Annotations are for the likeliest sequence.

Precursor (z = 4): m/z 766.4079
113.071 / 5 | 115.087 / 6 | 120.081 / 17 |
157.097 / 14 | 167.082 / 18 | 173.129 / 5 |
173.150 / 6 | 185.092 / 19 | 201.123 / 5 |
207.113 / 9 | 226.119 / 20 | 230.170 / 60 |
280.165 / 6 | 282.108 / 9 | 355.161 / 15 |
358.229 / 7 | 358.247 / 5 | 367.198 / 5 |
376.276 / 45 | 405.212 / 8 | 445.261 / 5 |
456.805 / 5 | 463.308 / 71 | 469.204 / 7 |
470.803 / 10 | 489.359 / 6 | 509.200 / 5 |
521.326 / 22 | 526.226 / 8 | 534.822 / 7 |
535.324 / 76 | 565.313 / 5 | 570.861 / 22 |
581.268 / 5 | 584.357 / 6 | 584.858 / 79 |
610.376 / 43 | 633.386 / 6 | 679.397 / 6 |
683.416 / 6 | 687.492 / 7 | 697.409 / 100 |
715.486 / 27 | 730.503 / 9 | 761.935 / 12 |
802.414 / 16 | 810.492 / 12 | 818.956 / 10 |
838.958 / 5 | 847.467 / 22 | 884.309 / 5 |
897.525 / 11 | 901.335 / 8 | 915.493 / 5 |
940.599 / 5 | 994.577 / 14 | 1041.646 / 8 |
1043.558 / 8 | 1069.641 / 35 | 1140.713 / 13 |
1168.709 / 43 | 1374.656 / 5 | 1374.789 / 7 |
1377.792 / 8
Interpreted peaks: 376.28 = y1 +K[TMT6plex]; 463.31 = y2 +S; 610.38 = y3 +F; 697.41 = y4 +S; 810.49 = y5 +I; 897.53 = y6 +S; 994.58 = y7 +P; 358.23 = b1 +[TMT6plex]-Q; 715.49 = b2 +K[TMT6plex]; 358.25 = b2^2; 940.60 = b4 +PQ; 470.80 = b4^2; 1069.64 = b5 +E; 535.32 = b5^2; 1168.71 = b6 +V; 584.86 = b6^2; 633.39 = b7^2 +P; 761.94 = b9^2 +QE; 818.96 = b10^2 +N; 847.47 = b11^2 +G; 679.40 = y4-18; 838.96 = b11-17^2; 687.49 = a2; 1041.65 = a5; 1140.71 = a6; 157.10 = PS-28 internal; 167.08 = PS-18 internal; 173.13 = SI-28 internal; 185.09 = PS internal; 201.12 = SI internal; 226.12 = PQ internal; 355.16 = PQE internal; 469.20 = PQEN internal; 526.23 = PQENG internal; 120.08 = Imm-F; 230.17 = intact tag
Candidate: [TMT6plex]-QK[TMT6plex]PQEVPQENGMEDPSISFSK[TMT6plex]
Match confidence: 99%
Modifications: a TMT 6/10/11-plex tag on the N-terminus, a TMT 6/10/11-plex tag on K2 and a TMT 6/10/11-plex tag on K21; Chemical formula: C125[13C]12H219N30[15N]3O43S; Calculated monoisotopic mass: 3061.5999 Da; Error: +0.9 ppm; Matched intensity: 80%; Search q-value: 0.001; Source protein: Nucleolar protein 56 (NOP56, O00567); Location: 485-505; Observed mass: 3061.602 Da; Order taken from the database: P3-Q4, Q8-E9, M12-D14

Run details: The sample derives from Homo sapiens. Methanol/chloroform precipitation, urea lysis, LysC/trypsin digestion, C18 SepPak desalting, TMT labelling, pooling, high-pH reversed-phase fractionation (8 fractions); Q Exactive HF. Experimental condition: run type: fraction series; material: cells; fraction: 4. Protease for the digest: trypsin. Instrument and fragmentation method: Q Exactive HF, HCD.